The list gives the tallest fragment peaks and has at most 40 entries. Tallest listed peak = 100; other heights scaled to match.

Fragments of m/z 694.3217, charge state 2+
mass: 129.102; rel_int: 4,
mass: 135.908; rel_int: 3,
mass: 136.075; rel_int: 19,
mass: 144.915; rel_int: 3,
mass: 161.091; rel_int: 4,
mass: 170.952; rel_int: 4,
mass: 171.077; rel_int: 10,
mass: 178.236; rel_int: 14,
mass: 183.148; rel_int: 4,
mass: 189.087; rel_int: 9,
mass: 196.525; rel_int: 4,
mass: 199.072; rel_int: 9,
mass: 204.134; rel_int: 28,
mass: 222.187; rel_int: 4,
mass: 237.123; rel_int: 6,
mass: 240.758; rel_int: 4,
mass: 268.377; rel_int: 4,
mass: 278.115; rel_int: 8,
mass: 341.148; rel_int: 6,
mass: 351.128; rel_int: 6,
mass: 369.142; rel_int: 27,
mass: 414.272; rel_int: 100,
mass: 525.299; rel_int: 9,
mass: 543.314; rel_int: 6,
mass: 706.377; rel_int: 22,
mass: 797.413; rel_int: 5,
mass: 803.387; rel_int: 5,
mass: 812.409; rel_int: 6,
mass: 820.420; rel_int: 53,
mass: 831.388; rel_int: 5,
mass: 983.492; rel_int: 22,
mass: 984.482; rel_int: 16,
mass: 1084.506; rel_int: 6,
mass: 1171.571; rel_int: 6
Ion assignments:
129.102  y1-H2O
136.075  Y immonium
189.087  a2
199.072  b2-H2O
204.134  y2
278.115  internal YN
414.272  y4
525.299  y5-H2O
543.314  y5
706.377  y6
803.387  y7-NH3
820.420  y7
983.492  y8
1171.571  y10
Candidates: {"ESSTYNYEPLGK": "almost certain"}
Mods: none
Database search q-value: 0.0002
Organism: Trichoplusia ni
Stretches of unproven order: E1-S2, S3-T4, P9-L10, G11-K12

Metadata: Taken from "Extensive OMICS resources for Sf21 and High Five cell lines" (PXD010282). Species listed for the study: Spodoptera frugiperda and Trichoplusia ni. Recorded for this sample: strain: High Five; material: cells; extract: tryptic peptides, high pH reversed-phase prefractionated; method: MaxQuant Andromeda peak list, HCD FTMS. Digestion enzyme: trypsin. Fragment peaks have been charge-reduced to 1+ wherever their charge could be determined.